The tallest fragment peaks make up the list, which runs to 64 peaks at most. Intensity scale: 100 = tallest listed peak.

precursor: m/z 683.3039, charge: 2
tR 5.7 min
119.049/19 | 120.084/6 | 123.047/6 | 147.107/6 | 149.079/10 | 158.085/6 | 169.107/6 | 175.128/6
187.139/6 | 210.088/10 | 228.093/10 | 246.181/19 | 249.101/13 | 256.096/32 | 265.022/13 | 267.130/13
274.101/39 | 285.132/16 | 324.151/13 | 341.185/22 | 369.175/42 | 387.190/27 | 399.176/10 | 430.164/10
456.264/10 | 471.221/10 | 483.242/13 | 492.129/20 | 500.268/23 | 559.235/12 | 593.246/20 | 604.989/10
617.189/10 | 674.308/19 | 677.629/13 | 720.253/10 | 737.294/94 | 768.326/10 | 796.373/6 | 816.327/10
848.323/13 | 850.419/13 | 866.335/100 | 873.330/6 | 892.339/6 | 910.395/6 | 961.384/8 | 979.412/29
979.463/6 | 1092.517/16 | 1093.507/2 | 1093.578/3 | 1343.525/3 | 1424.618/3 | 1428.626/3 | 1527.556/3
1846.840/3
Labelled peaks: 246.181 -> y2+, 256.096 -> b3-H2O+, 274.101 -> b3+, 369.175 -> b4-H2O+, 387.190 -> b4+, 500.268 -> b5+, 674.308 -> precursor-H2O++, 848.323 -> y5-H2O+, 866.335 -> y5+, 979.412 -> y6+, 1092.517 -> y7+
Call: DGTLIPC(+305.07)DVK
Reliability: 35%
Measured neutral mass: 1364.593 Da

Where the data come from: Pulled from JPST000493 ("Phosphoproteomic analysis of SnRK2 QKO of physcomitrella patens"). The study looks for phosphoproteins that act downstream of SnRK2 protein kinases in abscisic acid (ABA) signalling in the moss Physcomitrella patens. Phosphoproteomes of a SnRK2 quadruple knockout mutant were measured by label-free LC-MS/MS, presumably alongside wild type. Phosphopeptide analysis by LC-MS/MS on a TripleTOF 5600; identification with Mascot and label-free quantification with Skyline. Experimental condition: organism: Physcomitrella patens. Digestion of the proteins employed trypsin. What were the spectra measured on? TripleTOF 5600.